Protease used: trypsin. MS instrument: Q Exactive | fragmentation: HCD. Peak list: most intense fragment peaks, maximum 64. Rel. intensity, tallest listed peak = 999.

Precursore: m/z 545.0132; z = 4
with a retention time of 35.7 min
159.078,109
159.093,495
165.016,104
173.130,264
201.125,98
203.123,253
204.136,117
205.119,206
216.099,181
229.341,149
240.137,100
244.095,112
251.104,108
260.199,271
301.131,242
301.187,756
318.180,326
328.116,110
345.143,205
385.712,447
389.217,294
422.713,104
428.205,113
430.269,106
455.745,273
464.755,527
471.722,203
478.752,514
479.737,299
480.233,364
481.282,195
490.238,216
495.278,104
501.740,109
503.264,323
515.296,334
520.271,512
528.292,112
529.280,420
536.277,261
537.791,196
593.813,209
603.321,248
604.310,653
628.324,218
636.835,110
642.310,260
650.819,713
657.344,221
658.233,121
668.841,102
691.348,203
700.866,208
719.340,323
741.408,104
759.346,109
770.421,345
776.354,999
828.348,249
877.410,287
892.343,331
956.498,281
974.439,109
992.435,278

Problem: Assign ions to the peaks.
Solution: 204.136 is y2 +GK; 318.180 is y3 +N; 389.217 is y4 +A; 503.264 is y5 +N; 604.310 is y6 +T; 719.340 is y7 +D; 776.354 is y8 +G; 877.410 is y9 +T; 992.435 is y10 +D; 515.296 is b4; 770.421 is b7 +PSA; 385.712 is b7++; 956.498 is b8 +W; 478.752 is b8++; 529.280 is b9++ +T; 650.819 is b11++ +QD; 759.346 is y8-NH3; 974.439 is y10-H2O; 520.271 is b9-H2O++; 642.310 is b11-NH3++; 159.078 is int(SA); 216.099 is int(TN); 244.095 is int(QD); 345.143 is int(TQD); 159.093 is imm W

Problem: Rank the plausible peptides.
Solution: RKTEPSAWTQDTGDTNANGK - 0.99

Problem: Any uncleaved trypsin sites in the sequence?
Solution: Number missed: 2, directly after R1 and K2.

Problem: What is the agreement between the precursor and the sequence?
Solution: The expected m/z is 545.0109, making the error +4.2 ppm.

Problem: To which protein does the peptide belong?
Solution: Protein LYRIC (Mtdh, Q80WJ7), residues 312 to 331.

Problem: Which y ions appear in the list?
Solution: y2, y3, y4, y5, y6, y7, y8, y9 and y10.